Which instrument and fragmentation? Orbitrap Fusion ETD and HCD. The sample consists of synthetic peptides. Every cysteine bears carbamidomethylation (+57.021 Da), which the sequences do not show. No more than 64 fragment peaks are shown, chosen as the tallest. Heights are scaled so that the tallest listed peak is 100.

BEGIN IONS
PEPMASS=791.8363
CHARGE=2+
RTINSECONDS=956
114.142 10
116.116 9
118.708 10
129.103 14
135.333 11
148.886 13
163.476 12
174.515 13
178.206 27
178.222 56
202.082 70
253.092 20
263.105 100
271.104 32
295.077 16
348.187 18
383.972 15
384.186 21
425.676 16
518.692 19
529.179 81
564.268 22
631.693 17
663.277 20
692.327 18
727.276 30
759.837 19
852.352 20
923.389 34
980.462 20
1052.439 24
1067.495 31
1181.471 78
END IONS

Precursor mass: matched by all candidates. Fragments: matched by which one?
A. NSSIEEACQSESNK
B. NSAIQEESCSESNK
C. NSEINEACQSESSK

NSSIEEACQSESNK, listed as A.

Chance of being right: 99%
Fragment matches:
129.103 → y1-H2O
202.082 → b2
271.104 → b3-H2O
348.187 → y3
384.186 → b4-H2O
564.268 → y5
692.327 → y6
852.352 → y7
923.389 → y8
1052.439 → y9
1181.471 → y10